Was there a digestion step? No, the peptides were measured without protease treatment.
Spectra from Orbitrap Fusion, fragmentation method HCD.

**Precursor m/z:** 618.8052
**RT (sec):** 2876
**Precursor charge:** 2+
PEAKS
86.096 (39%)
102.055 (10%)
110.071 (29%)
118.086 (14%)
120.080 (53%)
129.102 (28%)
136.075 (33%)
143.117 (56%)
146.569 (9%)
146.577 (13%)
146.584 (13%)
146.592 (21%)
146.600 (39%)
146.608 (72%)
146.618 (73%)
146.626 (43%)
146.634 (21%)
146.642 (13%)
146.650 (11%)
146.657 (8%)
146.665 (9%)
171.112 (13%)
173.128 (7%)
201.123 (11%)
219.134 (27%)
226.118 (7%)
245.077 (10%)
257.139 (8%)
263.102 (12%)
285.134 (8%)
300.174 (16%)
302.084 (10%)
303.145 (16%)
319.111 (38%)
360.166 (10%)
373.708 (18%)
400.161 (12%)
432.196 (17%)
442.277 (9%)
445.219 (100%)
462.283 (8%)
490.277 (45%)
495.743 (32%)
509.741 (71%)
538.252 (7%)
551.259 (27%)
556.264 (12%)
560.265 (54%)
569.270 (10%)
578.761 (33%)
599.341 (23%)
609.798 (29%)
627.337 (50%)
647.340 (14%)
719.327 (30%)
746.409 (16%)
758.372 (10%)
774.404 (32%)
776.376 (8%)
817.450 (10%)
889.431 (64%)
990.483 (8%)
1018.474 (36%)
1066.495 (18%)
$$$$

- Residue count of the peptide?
  Length: 10 residues.

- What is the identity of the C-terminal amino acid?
  Valine (V).

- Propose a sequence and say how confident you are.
  GLYRHFDETV [almost certain, 99%]

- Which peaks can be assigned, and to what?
  445.219 b7(2+) | 509.741 b8(2+) | 889.431 b7 | 143.117 a2 | 560.265 b9(2+) | 120.080 immonium F | 627.337 b5 | 490.277 b4 | 86.096 immonium L/I | 1018.474 b8 | 136.075 immonium Y | 774.404 b6 | 110.071 immonium H | 609.798 precursor-H2O(2+) | 551.259 b9-H2O(2+) | 219.134 y2 | 599.341 a5 | 1066.495 y8 | 746.409 a6 | 118.086 y1 | 171.112 b2 | 400.161 internal HFD | 556.264 internal RHFD | 263.102 internal FD | 201.123 y2-H2O | 102.055 immonium E | 245.077 internal DE | 990.483 a8 | 285.134 internal HF | 462.283 a4 | 257.139 internal HF-CO

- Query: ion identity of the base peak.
  m/z 445.219: b7(2+), the first 7 residues (GLYRHFD), charge 2+.

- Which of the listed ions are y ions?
  y1, y2 and y8.

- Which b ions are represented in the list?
  b2, b4, b5, b6, b7, b8 and b9.

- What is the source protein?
  Dolichyl-diphosphooligosaccharide--protein glycosyltransferase subunit 1 (RPN1, P04843), residues 491 to 500.